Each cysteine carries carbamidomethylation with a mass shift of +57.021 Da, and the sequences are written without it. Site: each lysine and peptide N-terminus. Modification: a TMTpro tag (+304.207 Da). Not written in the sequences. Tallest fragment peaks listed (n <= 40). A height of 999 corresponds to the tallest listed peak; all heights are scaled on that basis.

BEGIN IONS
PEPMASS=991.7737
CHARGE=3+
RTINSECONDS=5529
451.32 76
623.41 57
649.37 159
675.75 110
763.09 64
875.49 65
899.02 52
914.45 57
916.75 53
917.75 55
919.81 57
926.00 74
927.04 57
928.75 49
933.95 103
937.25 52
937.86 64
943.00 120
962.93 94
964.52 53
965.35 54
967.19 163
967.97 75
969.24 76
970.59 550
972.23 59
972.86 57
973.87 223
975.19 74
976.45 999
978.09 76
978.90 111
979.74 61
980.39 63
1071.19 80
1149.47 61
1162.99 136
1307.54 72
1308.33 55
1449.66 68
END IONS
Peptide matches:
  MNVPETMNEVLDM(ox)S(ph)DDEGDK (85%)
  other (15%)
Elemental formula: C106[13C]14H196N25[15N]4O49PS3
Mass error: +0.2 ppm
Bonds covered: 9 of 19
Protein: Ankyrin 3, epithelial (Ank3, G5E8K2)
Protein positions: 817-836
Organism: Mus musculus
Identified fragments:
451.32  y1
623.41  y3
1149.47  y7
933.95  y13^2
1162.99  y17^2
649.37  b3
875.49  b5
976.45  b6
675.75  b9^2
1449.66  b10
964.52  y6-H2O
965.35  y6-NH3

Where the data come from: The sample material stems from Mus musculus. The sample: strain: Collaborative Cross strains (mixed in multiplex); material: kidney; treatment: fasted 6 hours; extract: Fe-NTA phosphopeptide enrichment; multiplexed samples: male and female mice of 58 Collaborative Cross strains plus pooled reference. Digestion was done with trypsin. The technique used to fragment the peptides was CID. Fragment m/z values are accurate only to about 0.5.